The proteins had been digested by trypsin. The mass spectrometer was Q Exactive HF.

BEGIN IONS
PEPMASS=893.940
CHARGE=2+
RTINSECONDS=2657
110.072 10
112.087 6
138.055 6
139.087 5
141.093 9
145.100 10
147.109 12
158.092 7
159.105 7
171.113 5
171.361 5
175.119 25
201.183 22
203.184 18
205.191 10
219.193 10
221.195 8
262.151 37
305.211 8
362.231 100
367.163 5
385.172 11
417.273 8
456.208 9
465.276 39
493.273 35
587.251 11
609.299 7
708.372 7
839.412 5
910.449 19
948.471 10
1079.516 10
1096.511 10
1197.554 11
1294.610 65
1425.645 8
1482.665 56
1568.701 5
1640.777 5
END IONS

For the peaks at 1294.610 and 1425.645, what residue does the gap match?
The spacing comes out at 131.035. That corresponds to methionine (M), residue mass 131.040.

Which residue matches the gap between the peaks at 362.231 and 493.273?
The peaks are 131.042 apart, matching methionine (M) with residue mass 131.040.

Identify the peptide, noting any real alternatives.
{"[+304.2054]-GMPTGEAMVAFESR": "99%"}

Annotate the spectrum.
175.119 -> y1, 262.151 -> y2, 609.299 -> y5, 708.372 -> y6, 839.412 -> y7, 910.449 -> y8, 1096.511 -> y10, 1197.554 -> y11, 1294.610 -> y12, 1425.645 -> y13, 362.231 -> b1, 493.273 -> b2, 948.471 -> b7, 1079.516 -> b8, 158.092 -> y1-NH3, 465.276 -> a2, 171.113 -> internal-VA, 385.172 -> internal-PTGE, 456.208 -> internal-PTGEA, 587.251 -> internal-PTGEAM, 112.087 -> R-NH3 immonium, 305.211 -> tag ion

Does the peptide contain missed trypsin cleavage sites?
No missed cleavages.

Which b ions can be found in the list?
b1, b2, b7 and b8.

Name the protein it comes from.
RNA-binding protein 12 (A0A8C2SEG6), residues 1042 to 1055 (shared; other genes: 2).

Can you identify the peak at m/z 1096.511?
The peak at m/z 1096.511 is the ion y10, which here means the last 10 residues (GEAMVAFESR), charge 1+.